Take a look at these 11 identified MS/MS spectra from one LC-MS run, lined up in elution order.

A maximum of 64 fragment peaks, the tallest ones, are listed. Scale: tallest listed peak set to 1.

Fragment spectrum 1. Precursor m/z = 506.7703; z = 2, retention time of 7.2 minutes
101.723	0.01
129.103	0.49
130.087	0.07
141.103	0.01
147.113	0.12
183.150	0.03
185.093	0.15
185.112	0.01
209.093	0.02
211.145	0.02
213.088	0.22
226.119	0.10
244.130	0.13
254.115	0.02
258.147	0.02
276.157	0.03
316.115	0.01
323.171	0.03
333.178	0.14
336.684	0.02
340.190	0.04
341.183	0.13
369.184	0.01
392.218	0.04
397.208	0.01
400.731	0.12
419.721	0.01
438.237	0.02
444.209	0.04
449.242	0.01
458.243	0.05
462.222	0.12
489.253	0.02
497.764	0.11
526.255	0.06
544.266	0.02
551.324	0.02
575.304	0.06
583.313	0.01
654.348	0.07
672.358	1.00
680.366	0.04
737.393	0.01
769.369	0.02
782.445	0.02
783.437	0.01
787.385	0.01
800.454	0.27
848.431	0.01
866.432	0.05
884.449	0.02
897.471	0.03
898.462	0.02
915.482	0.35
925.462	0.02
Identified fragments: 147.113 [y1 +K]; 276.157 [y2 +E]; 333.178 [y3 +G]; 462.222 [y4 +E]; 575.304 [y5 +I]; 672.358 [y6 +P]; 336.684 [y6++]; 800.454 [y7 +K]; 400.731 [y7++]; 915.482 [y8 +D]; 458.243 [y8++]; 213.088 [b2 +PD]; 341.183 [b3 +K]; 438.237 [b4 +P]; 551.324 [b5 +I]; 680.366 [b6 +E]; 737.393 [b7 +G]; 866.432 [b8 +E]; 129.103 [y1-H2O]; 130.087 [y1-NH3]; 258.147 [y2-H2O]; 444.209 [y4-H2O]; 654.348 [y6-H2O]; 782.445 [y7-H2O]; 392.218 [y7-NH3++]; 897.471 [y8-H2O]; 898.462 [y8-NH3]; 449.242 [y8-H2O++]; 323.171 [b3-H2O]; 185.093 [a2]; 497.764 [precursor-H2O++]; 183.150 [internal-PI-CO]; 211.145 [internal-PI]; 244.130 [internal-DK]; 316.115 [internal-EGE]; 340.190 [internal-PIE]; 397.208 [internal-PIEG]; 526.255 [internal-PIEGE]
ID: PDKPIEGEK
Confidence: 99%
Next best: none close
PTMs: none
Error: +2.3 ppm
Bond coverage: 8 of 8

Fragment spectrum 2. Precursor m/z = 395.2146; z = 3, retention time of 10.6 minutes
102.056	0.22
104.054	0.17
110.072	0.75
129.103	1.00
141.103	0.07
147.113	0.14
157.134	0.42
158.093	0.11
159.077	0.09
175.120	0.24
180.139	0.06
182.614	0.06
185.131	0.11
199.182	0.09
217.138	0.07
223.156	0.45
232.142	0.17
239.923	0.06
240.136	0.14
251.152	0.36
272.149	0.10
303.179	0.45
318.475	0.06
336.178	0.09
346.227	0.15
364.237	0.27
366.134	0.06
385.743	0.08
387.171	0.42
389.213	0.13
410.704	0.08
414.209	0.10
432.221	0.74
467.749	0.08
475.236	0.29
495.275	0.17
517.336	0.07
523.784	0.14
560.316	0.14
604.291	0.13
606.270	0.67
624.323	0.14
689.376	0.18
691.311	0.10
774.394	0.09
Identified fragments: 175.120 [y1 +R]; 232.142 [y2 +G]; 303.179 [y3 +A]; 560.316 [y5 +EK]; 410.704 [y7++ +ME]; 523.784 [y9++ +IL]; 251.152 [b2 +HI]; 364.237 [b3 +L]; 495.275 [b4 +M]; 624.323 [b5 +E]; 158.093 [y1-NH3]; 272.149 [y5-NH3++]; 336.178 [y6-H2O++]; 346.227 [b3-H2O]; 432.221 [b7-H2O++]; 467.749 [b8-H2O++]; 223.156 [a2]; 389.213 [precursor-H2O+++]; 102.056 [imm E]; 104.054 [imm M]; 110.072 [imm H]
ID: HILMEEKAGR
Confidence: 90%
Next best: HILMEKEAGR (prob. 5%)
The order of two neighbouring residues is in doubt.
PTMs: none
Error: +3.4 ppm
Bond coverage: 8 of 9

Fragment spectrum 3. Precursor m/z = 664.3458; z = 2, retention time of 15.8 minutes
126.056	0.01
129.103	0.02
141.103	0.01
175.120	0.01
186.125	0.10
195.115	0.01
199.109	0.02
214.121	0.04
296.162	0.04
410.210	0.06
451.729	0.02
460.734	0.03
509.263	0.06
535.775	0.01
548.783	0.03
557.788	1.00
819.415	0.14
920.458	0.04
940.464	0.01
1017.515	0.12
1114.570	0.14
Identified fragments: 175.120 [y1 +R]; 819.415 [y7]; 410.210 [y7++]; 920.458 [y8 +T]; 460.734 [y8++]; 1017.515 [y9 +P]; 1114.570 [y10 +P]; 557.788 [y10++]; 214.121 [b2 +NV]; 451.729 [y8-H2O++]; 548.783 [y10-H2O++]; 186.125 [a2]; 195.115 [internal-PP]; 199.109 [internal-PT]; 296.162 [internal-PPT]
ID: NVPPTPANYAQR
Confidence: 90%
Next best: none close
PTMs: none
Error: +6.8 ppm
Bond coverage: 5 of 11

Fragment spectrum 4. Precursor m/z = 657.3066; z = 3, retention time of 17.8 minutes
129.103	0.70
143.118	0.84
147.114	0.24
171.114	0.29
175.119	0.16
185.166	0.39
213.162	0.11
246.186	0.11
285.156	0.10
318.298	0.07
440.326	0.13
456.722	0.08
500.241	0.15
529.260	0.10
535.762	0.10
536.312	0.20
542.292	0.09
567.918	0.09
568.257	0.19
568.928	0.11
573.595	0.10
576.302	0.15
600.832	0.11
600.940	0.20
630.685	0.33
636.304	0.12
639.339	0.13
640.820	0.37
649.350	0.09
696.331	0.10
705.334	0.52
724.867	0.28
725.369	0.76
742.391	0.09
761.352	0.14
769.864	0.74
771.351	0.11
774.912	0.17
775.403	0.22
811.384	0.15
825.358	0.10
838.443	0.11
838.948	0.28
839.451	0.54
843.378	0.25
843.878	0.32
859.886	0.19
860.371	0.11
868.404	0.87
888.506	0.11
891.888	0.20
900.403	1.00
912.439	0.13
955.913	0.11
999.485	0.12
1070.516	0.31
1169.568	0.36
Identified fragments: 175.119 [y1 +R]; 576.302 [y9++]; 640.820 [y10++ +E]; 705.334 [y11++ +E]; 769.864 [y12++ +E]; 843.378 [y13++ +M[+15.9949]]; 900.403 [y14++ +N]; 171.114 [b2 +AV]; 285.156 [b3 +N]; 696.331 [y11-H2O++]; 761.352 [y12-NH3++]; 811.384 [y13-CH4SO++]; 868.404 [y14-CH4SO++]; 891.888 [y14-NH3++]; 825.358 [b14-NH3++]; 143.118 [a2]; 843.878 [y13++ iso1]
ID: AVNM[+15.9949]EEESLRAEQYER
Confidence: 90%
Next best: none close
PTMs: oxidation on M4
Error: +6.7 ppm
Bond coverage: 7 of 15

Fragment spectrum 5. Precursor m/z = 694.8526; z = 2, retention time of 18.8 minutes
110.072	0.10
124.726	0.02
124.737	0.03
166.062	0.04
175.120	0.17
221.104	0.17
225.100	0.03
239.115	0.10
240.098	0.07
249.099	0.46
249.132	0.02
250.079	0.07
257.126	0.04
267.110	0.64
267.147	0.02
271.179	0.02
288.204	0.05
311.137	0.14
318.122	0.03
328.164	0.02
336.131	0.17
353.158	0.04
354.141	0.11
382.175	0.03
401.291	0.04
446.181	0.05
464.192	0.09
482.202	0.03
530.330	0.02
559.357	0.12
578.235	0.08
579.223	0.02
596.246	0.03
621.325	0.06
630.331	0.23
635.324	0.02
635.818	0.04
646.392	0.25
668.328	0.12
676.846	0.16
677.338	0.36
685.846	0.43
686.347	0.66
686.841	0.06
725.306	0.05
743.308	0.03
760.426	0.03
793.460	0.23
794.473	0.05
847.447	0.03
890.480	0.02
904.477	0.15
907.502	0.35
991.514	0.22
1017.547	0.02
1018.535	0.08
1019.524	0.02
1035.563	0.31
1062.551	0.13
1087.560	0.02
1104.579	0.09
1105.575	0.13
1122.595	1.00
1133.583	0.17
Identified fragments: 175.120 [y1 +R]; 288.204 [y2 +I]; 401.291 [y3 +L]; 559.357 [y5 +GT]; 646.392 [y6 +S]; 793.460 [y7 +F]; 907.502 [y8 +N]; 1035.563 [y9 +Q]; 1122.595 [y10 +S]; 630.331 [y11++ +H]; 267.110 [b2 +EH]; 354.141 [b3 +S]; 482.202 [b4 +Q]; 596.246 [b5 +N]; 743.308 [b6 +F]; 271.179 [y2-NH3]; 890.480 [y8-NH3]; 1017.547 [y9-H2O]; 1018.535 [y9-NH3]; 1104.579 [y10-H2O]; 1105.575 [y10-NH3]; 621.325 [y11-H2O++]; 249.099 [b2-H2O]; 336.131 [b3-H2O]; 464.192 [b4-H2O]; 578.235 [b5-H2O]; 579.223 [b5-NH3]; 725.306 [b6-H2O]; 239.115 [a2]; 685.846 [precursor-H2O++]; 225.100 [internal-HS]; 353.158 [internal-HSQ]; 110.072 [imm H]; 686.347 [precursor-H2O++ iso1]
ID: EHSQNFSGTLIR
Confidence: 99%
Next best: none close
PTMs: none
Error: +4.5 ppm
Bond coverage: 10 of 11

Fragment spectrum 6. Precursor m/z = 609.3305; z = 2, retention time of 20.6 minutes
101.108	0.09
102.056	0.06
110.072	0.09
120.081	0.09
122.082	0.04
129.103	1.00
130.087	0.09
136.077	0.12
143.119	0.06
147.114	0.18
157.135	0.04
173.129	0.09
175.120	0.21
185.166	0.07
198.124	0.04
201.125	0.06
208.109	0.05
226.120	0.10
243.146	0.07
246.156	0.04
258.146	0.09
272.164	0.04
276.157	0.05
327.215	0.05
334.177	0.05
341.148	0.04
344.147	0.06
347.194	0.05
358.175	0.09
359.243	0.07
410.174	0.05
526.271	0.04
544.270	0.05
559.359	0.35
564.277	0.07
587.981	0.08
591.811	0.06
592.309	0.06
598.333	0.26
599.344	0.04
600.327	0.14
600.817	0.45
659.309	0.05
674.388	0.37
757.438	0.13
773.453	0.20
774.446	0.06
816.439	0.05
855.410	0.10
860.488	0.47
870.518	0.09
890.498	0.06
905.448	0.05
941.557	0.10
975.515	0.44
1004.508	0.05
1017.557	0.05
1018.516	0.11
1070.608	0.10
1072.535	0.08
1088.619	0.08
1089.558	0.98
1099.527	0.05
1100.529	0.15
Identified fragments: 175.120 [y1 +R]; 246.156 [y2 +A]; 359.243 [y3 +L]; 559.359 [y5 +SL]; 674.388 [y6 +D]; 773.453 [y7 +V]; 860.488 [y8 +S]; 975.515 [y9 +D]; 1089.558 [y10 +N]; 243.146 [b2 +KN]; 358.175 [b3 +D]; 544.270 [b5 +SV]; 659.309 [b6 +D]; 1072.535 [y10-NH3]; 226.120 [b2-NH3]; 341.148 [b3-NH3]; 526.271 [b5-H2O]; 101.108 [a1]; 600.327 [precursor-H2O++]; 600.817 [precursor-NH3++]; 173.129 [internal-SL-CO]; 201.125 [internal-SL]
ID: KNDSVDSLLAR
Confidence: 99%
Next best: none close
PTMs: none
Error: +4.3 ppm
Bond coverage: 9 of 10

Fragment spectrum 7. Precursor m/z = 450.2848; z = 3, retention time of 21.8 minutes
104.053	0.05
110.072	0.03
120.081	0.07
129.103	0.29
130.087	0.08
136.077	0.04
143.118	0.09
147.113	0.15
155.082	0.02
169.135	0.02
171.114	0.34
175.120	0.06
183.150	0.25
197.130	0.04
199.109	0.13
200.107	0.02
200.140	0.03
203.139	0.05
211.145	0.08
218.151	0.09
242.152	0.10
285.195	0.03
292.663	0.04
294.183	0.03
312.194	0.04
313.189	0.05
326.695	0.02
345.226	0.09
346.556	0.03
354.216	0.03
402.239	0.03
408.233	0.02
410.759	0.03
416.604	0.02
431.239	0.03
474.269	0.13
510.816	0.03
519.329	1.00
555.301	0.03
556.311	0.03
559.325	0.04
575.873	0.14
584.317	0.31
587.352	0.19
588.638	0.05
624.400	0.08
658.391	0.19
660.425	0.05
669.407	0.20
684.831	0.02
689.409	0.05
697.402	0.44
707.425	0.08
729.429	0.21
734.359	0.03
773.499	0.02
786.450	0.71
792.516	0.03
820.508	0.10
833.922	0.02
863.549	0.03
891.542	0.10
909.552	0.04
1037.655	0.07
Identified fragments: 147.113 [y1 +K]; 218.151 [y2 +A]; 1037.655 [y10]; 519.329 [y10++]; 346.556 [y10+++]; 575.873 [y11++ +I]; 624.400 [y12++ +P]; 416.604 [y12+++]; 199.109 [b2 +TP]; 312.194 [b3 +I]; 129.103 [y1-H2O]; 130.087 [y1-NH3]; 200.140 [y2-H2O]; 510.816 [y10-NH3++]; 294.183 [b3-H2O]; 171.114 [a2]; 183.150 [internal-PI-CO]; 211.145 [internal-PI]
ID: TPIPARPALTLAK
Confidence: 85%
Next best: none close
PTMs: none
Error: +6.5 ppm
Bond coverage: 5 of 12
Probable second peptide in the scan: IGAALEGIR, charge 2, m/z 450.27; its peaks: 175.120 [y1]; 242.152 [b3]; 313.189 [b4]; 345.226 [y3]; 474.269 [y4]; 587.352 [y5]; 658.391 [y6]; 729.429 [y7]; 786.450 [y8]

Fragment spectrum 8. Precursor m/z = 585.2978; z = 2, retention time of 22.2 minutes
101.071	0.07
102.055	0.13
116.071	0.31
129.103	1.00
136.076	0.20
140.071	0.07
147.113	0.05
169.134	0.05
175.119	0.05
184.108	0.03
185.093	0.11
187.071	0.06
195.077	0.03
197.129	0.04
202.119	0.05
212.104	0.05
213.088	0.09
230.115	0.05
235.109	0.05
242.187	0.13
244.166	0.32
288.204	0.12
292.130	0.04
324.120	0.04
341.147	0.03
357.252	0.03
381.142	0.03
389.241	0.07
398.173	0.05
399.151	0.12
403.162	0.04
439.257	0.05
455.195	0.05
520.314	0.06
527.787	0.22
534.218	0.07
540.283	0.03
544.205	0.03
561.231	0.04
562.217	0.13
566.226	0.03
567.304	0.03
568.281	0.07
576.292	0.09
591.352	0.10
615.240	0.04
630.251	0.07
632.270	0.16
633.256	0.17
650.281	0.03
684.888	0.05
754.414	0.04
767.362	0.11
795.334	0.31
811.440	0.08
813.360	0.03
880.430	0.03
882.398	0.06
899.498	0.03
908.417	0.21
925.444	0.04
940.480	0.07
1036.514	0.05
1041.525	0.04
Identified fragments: 116.071 [y1 +P]; 244.166 [y2 +K]; 357.252 [y3 +I]; 520.314 [y4 +Y]; 591.352 [y5 +A]; 754.414 [y6 +Y]; 811.440 [y7 +G]; 940.480 [y8 +E]; 1041.525 [y9 +T]; 230.115 [b2 +QT]; 650.281 [b6]; 212.104 [b2-H2O]; 213.088 [b2-NH3]; 341.147 [b3-H2O]; 399.151 [b4-NH3]; 561.231 [b5-H2O]; 562.217 [b5-NH3]; 632.270 [b6-H2O]; 633.256 [b6-NH3]; 795.334 [b7-H2O]; 908.417 [b8-H2O]; 1036.514 [b9-H2O]; 101.071 [a1]; 202.119 [a2]; 576.292 [precursor-H2O++]; 187.071 [internal-EG]; 235.109 [internal-YA]; 242.187 [internal-IK]; 292.130 [internal-GYA]; 398.173 [internal-YAY]; 455.195 [internal-GYAY]; 102.055 [imm E]; 136.076 [imm Y]
ID: QTEGYAYIKP
Confidence: 99%
Next best: none close
PTMs: none
Error: +3.9 ppm
Bond coverage: 9 of 9

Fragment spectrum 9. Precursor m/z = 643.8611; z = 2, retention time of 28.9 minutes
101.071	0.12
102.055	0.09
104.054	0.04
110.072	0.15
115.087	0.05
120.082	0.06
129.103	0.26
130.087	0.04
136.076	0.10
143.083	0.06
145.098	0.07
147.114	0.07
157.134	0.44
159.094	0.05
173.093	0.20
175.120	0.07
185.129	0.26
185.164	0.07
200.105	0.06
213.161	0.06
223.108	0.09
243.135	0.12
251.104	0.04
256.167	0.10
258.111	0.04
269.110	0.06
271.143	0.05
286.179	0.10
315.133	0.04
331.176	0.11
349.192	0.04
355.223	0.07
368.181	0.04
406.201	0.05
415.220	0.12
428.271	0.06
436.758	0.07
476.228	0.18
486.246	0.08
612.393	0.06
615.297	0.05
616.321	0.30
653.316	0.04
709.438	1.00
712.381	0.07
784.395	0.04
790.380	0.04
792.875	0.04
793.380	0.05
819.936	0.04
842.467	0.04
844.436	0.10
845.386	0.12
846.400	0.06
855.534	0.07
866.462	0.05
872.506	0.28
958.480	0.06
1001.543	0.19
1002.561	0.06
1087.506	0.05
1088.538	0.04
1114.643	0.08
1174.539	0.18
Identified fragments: 175.120 [y1 +R]; 612.393 [y6]; 709.438 [y7 +P]; 355.223 [y7++]; 872.506 [y8 +Y]; 436.758 [y8++]; 1001.543 [y9 +E]; 1114.643 [y10 +L]; 173.093 [b2 +TA]; 286.179 [b3 +L]; 415.220 [b4 +E]; 145.098 [a2]; 406.201 [internal-LEY]; 102.055 [imm E]; 136.076 [imm Y]
ID: TALEYPGPAVLR
Confidence: 99%
Next best: none close
PTMs: none
Error: +3.6 ppm
Bond coverage: 6 of 11

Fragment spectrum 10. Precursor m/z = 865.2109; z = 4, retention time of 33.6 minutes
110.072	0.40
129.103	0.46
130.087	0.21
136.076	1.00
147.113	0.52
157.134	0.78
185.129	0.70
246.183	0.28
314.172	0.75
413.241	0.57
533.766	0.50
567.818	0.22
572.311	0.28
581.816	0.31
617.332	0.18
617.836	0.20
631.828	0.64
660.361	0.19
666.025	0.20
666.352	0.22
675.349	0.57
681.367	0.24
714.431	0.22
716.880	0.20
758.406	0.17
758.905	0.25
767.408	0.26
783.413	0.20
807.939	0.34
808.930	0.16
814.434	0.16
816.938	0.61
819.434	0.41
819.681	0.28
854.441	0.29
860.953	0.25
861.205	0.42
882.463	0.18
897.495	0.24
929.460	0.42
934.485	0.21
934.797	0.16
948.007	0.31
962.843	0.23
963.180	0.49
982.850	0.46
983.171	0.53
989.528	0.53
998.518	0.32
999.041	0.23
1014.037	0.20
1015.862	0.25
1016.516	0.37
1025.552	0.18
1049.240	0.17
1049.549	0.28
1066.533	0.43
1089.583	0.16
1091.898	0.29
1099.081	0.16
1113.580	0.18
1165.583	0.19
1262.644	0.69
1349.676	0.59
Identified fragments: 147.113 [y1 +K]; 246.183 [y2 +V]; 572.311 [y4 +YY]; 814.434 [y6 +LE]; 929.460 [y7 +D]; 1066.533 [y8 +H]; 533.766 [y8++]; 1165.583 [y9 +V]; 1262.644 [y10 +P]; 631.828 [y10++]; 1349.676 [y11 +S]; 675.349 [y11++]; 854.441 [y23+++]; 982.850 [y26+++ +KQE]; 1015.862 [y27+++ +V]; 1091.898 [y29+++ +EV]; 185.129 [b2 +AI]; 314.172 [b3 +E]; 413.241 [b4 +V]; 897.495 [b8]; 1025.552 [b10 +GA]; 581.816 [b11++ +H]; 617.332 [b12++ +A]; 681.367 [b13++ +Q]; 716.880 [b14++ +A]; 767.408 [b15++ +T]; 816.938 [b16++ +V]; 948.007 [b18++ +VY]; 998.518 [b19++ +T]; 666.025 [b19+++]; 962.843 [b27+++]; 129.103 [y1-H2O]; 130.087 [y1-NH3]; 758.406 [b15-H2O++]; 758.905 [b15-NH3++]; 807.939 [b16-H2O++]; 989.528 [b19-H2O++]; 1089.583 [b21-H2O++]; 157.134 [a2]; 860.953 [precursor-NH3++++]; 110.072 [imm H]; 136.076 [imm Y]; 617.836 [b12++ iso1]; 861.205 [precursor-NH3++++ iso1]; 963.180 [b27+++ iso1]
ID: AIEVVKQEGAHAQATVVYTISPVHDLEYYVK
Confidence: 99%
Next best: none close
PTMs: none
Error: +6.2 ppm
Bond coverage: 23 of 30

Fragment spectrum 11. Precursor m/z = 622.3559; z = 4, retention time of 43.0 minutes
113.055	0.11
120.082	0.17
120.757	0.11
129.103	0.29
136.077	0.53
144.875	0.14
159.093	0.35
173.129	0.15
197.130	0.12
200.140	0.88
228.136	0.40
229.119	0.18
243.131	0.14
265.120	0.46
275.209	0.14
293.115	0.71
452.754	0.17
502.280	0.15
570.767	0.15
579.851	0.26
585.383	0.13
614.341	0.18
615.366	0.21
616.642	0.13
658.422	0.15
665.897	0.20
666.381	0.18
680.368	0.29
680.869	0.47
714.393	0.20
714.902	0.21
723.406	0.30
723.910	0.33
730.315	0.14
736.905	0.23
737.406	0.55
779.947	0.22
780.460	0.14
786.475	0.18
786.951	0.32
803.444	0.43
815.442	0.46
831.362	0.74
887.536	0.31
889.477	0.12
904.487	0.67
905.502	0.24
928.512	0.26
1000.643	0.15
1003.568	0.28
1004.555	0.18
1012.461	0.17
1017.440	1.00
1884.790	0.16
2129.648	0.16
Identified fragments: 275.209 [y2 +KK]; 658.422 [y7]; 786.475 [y8 +Q]; 887.536 [y9 +T]; 579.851 [y12++ +GTI]; 615.366 [y13++ +A]; 665.897 [y14++ +T]; 723.406 [y15++ +D]; 779.947 [y16++ +I]; 585.383 [b5]; 815.442 [b7 +DD]; 928.512 [b8 +I]; 129.103 [y1-H2O]; 714.393 [y15-H2O++]; 714.902 [y15-NH3++]; 228.136 [b4-NH3++]; 723.910 [y15++ iso1]
ID: KVIMIDDIIDTAGTITQGAAALKK
Confidence: 90%
Next best: none close
PTMs: none
Error: +4.8 ppm
Bond coverage: 11 of 23

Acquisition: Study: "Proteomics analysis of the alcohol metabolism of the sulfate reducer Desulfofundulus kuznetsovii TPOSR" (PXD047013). The sample material stems from Desulfofundulus sp. TPOSR. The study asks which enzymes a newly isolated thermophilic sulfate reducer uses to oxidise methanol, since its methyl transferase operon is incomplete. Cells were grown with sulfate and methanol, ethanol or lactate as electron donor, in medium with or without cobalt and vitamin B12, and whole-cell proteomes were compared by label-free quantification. Recorded for this sample: strain: TPOSR (DSM 110707); genome: GCF_011393055.1; material: cells; treatment: lactate (20 mM) as electron donor; time: mid-exponential phase. enzyme=trypsin. Mass spectrometer Orbitrap Exploris 480, fragmentation HCD.